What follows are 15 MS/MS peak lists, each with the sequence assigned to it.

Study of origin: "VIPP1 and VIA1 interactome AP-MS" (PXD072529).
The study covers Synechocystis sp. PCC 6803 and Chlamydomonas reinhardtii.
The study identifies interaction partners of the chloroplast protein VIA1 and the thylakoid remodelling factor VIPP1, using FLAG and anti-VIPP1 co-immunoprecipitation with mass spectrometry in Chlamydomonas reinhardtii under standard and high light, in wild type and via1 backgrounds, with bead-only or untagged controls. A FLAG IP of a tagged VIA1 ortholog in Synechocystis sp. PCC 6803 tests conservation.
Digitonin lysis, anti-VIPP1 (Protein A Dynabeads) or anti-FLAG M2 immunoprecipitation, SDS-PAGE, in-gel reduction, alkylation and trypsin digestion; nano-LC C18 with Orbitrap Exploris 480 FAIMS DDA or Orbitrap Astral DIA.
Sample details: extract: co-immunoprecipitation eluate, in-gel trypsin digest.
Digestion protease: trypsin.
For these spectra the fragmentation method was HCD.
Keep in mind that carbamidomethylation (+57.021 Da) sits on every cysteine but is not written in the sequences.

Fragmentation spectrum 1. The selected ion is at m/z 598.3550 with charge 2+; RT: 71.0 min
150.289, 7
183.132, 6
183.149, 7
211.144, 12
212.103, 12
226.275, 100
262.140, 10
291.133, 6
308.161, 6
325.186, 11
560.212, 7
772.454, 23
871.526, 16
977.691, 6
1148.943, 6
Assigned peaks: {"b2": 212.103, "y2": 262.140, "b3-NH3": 308.161, "b3": 325.186, "y7": 772.454, "y8": 871.526}
Possible sequences: {"NPLVVQAIVDK": 0.90}

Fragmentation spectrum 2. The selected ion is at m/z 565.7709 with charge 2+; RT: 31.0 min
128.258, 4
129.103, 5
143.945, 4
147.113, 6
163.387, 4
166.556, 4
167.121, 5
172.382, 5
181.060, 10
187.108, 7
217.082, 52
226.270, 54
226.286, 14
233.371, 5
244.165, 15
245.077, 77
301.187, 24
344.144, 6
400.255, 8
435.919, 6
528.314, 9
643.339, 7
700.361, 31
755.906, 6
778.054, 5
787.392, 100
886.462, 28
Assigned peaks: {"y1-H2O": 129.103, "y1": 147.113, "internal-VS": 187.108, "a2": 217.082, "y2": 244.165, "b2": 245.077, "y3": 301.187, "b3": 344.144, "y4": 400.255, "y5": 528.314, "y6": 643.339, "y7": 700.361, "y8": 787.392, "y9": 886.462}
Possible sequences: {"DEVSGDQVGPK": 0.99}

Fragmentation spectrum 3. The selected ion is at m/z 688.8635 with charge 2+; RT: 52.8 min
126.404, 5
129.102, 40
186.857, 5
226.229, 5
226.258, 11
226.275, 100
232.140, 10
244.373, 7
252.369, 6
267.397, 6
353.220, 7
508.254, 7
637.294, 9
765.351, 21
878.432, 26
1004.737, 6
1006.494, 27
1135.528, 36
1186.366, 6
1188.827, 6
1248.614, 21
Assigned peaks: {"y2": 232.140, "b3-H2O": 353.220, "y4": 508.254, "y5": 637.294, "y6": 765.351, "y7": 878.432, "y8": 1006.494, "y9": 1135.528, "y10": 1248.614}
Possible sequences: {"KLEQLQEFEGR": 0.99}

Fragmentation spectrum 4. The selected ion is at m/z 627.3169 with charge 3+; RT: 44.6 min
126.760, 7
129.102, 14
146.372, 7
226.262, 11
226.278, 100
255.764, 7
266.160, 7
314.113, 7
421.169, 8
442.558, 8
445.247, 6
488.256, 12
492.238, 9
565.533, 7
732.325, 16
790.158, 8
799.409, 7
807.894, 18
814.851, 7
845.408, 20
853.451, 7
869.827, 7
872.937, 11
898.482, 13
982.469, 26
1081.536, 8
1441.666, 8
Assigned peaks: {"b2": 266.160, "internal-GSFE": 421.169, "y5": 488.256, "y7": 732.325, "b7": 799.409, "y15^2": 807.894, "y8": 845.408, "b8": 898.482, "y9": 982.469, "y10": 1081.536}
Possible sequences: {"HKGSFEIVHIEDAAGNR": 0.90}

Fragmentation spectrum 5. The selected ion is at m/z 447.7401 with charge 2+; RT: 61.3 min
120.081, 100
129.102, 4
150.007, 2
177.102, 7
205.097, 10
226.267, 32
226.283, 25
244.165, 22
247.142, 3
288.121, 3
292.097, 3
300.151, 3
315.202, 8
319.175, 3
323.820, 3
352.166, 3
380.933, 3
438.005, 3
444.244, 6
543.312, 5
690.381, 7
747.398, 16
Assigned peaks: {"immonium F": 120.081, "y1-H2O": 129.102, "a2": 177.102, "b2": 205.097, "y2": 244.165, "internal-FV": 247.142, "y3": 315.202, "b3": 352.166, "y4": 444.244, "y5": 543.312, "y6": 690.381, "y7": 747.398}
Possible sequences: {"FGFVEAPK": 0.99}

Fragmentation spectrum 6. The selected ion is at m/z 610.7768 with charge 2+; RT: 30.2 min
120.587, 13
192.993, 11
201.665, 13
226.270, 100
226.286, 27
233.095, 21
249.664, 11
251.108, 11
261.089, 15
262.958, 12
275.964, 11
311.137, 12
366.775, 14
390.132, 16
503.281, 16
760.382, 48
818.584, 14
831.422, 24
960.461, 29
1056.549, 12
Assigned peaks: {"a2": 233.095, "b2": 261.089, "b3": 390.132, "y5": 503.281, "y8": 760.382, "y9": 831.422, "y10": 960.461}
Possible sequences: {"MEEAGAEGAEVK": 0.90}

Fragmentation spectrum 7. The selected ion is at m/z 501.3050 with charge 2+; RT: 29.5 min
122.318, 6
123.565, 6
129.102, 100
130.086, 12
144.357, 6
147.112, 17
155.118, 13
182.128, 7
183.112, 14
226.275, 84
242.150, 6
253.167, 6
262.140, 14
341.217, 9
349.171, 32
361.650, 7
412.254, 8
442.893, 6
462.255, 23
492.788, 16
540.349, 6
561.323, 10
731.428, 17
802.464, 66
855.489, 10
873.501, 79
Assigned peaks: {"y1-H2O": 129.102, "y1-NH3": 130.086, "y1": 147.112, "b2-H2O": 182.128, "b2-NH3": 183.112, "internal-AGL": 242.150, "b3-H2O": 253.167, "y2": 262.140, "internal-AGLV": 341.217, "y3": 349.171, "y4": 462.255, "parent-NH3^2": 492.788, "b6": 540.349, "y5": 561.323, "y7": 731.428, "y8": 802.464, "b9": 855.489, "y9": 873.501}
Possible sequences: {"KAAGLVLSDK": 0.99}

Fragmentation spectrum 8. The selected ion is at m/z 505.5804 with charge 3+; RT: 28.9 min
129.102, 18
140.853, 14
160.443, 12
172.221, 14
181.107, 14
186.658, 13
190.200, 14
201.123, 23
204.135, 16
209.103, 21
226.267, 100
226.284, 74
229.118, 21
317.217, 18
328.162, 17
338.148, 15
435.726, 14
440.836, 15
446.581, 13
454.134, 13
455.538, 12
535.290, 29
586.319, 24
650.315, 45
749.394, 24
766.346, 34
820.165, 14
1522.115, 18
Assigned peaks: {"y1-H2O": 129.102, "a2": 201.123, "y2": 204.135, "b2": 229.118, "y3": 317.217, "internal-EAH": 338.148, "y5": 535.290, "y6-CH4SO": 586.319, "y6": 650.315, "b7": 766.346}
Possible sequences: {"VEAHNSQVDAM[Oxidation]LGK": 0.90}

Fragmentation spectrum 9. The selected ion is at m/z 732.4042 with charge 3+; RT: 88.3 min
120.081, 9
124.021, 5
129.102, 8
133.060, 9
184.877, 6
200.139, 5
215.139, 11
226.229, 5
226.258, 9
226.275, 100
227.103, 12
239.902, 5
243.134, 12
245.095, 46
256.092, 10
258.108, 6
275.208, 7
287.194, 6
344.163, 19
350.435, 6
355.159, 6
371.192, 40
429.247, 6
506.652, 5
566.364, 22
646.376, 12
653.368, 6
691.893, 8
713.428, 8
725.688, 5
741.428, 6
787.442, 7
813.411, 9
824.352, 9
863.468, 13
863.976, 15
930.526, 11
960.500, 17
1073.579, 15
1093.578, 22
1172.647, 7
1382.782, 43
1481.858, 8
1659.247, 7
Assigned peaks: {"y1-H2O": 129.102, "a2": 215.139, "b2": 243.134, "y2": 275.208, "internal-VPM[Oxidation]": 344.163, "b3": 371.192, "internal-PM[Oxidation]VPLV": 653.368, "y13^2": 691.893, "y7-NH3": 713.428, "y14^2": 741.428, "b7": 813.411, "y16^2": 863.468, "y16^2 13C": 863.976, "y9": 960.500, "y10": 1073.579, "y11": 1172.647, "y13": 1382.782, "y14": 1481.858}
Possible sequences: {"IEQVPM[Oxidation]VPLVLDDAVEGVKK": 0.90}

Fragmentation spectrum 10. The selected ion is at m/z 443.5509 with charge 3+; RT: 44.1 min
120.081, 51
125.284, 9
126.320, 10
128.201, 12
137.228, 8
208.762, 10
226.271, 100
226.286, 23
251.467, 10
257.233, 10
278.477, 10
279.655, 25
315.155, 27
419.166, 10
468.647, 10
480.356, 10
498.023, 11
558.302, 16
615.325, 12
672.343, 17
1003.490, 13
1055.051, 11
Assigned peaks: {"immonium F": 120.081, "y4^2": 279.655, "y4": 558.302, "y5": 615.325, "y6": 672.343, "y9": 1003.490}
Possible sequences: {"STHPSFGGPQWK": 0.90}

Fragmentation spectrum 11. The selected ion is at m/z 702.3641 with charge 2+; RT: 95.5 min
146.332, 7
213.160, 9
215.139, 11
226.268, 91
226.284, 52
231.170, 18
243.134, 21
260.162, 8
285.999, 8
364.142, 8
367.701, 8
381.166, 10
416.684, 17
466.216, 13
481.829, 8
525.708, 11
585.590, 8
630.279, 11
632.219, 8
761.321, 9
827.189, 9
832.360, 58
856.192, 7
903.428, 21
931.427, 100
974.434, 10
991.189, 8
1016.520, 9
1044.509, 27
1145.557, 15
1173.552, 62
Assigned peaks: {"y2-H2O": 213.160, "internal-IE-CO": 215.139, "y2": 231.170, "internal-IE": 243.134, "b7^2": 381.166, "b8^2": 416.684, "b9^2": 466.216, "b6": 630.279, "b7": 761.321, "b8": 832.360, "a9": 903.428, "b9": 931.427, "a10": 1016.520, "b10": 1044.509, "a11": 1145.557, "b11": 1173.552}
Possible sequences: {"RGDATEMAVIELV": 0.99}

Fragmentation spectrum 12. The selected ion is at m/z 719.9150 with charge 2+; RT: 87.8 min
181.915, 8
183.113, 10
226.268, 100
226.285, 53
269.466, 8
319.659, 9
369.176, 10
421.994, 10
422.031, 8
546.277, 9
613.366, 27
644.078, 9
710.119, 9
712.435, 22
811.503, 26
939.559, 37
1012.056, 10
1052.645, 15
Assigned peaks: {"b4-H2O": 369.176, "y5": 613.366, "y6": 712.435, "y7": 811.503, "y8": 939.559, "y9": 1052.645}
Possible sequences: {"ADVTLQVVPVLER": 0.90}

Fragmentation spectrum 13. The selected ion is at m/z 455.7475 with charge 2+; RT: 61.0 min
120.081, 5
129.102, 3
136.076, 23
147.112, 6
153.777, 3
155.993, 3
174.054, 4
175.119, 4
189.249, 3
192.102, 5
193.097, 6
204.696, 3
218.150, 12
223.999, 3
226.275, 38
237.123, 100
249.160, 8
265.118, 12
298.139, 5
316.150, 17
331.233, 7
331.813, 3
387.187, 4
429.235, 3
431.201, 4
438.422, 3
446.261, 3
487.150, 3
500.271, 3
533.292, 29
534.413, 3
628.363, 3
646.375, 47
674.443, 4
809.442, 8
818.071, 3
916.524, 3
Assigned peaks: {"y1-H2O": 129.102, "immonium Y": 136.076, "y1": 147.112, "y2": 218.150, "a2": 237.123, "b2": 265.118, "internal-LSD-H2O": 298.139, "internal-LSD": 316.150, "y3": 331.233, "internal-SDLA": 387.187, "y4-NH3": 429.235, "y4": 446.261, "y5": 533.292, "y6-H2O": 628.363, "y6": 646.375, "y7": 809.442}
Possible sequences: {"TYLSDLAK": 0.99}

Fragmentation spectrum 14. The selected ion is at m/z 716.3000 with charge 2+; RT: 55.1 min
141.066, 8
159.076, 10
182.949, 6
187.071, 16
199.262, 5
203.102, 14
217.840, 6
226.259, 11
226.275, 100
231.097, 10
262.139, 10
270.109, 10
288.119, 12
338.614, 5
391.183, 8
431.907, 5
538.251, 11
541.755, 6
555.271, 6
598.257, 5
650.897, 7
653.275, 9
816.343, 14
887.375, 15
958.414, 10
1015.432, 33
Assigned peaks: {"a2": 159.076, "b2": 187.071, "internal-ET-CO": 203.102, "internal-ET": 231.097, "y2": 262.139, "b3-H2O": 270.109, "b3": 288.119, "y3": 391.183, "y4": 538.251, "y5": 653.275, "y6": 816.343, "y7": 887.375, "y8": 958.414, "y9": 1015.432}
Possible sequences: {"GETEGAAYDFEDK": 0.99}

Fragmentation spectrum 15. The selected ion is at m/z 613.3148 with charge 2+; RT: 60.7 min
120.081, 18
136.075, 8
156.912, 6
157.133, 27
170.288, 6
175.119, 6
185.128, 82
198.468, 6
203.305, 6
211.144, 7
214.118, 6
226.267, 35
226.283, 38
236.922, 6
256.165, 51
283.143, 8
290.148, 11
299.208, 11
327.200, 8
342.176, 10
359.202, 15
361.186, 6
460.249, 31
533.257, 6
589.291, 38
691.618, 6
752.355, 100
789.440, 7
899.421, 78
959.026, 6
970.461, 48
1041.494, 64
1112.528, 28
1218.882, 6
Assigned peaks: {"immonium F": 120.081, "immonium Y": 136.075, "a2": 157.133, "y1": 175.119, "b2": 185.128, "internal-AAA": 214.118, "b3": 256.165, "internal-AAF": 290.148, "a4": 299.208, "b4": 327.200, "y3-NH3": 342.176, "y3": 359.202, "internal-AAAF": 361.186, "y4": 460.249, "y5": 589.291, "y6": 752.355, "y7": 899.421, "y8": 970.461, "y9": 1041.494, "y10": 1112.528}
Possible sequences: {"LAAAFYETPSR": 0.99}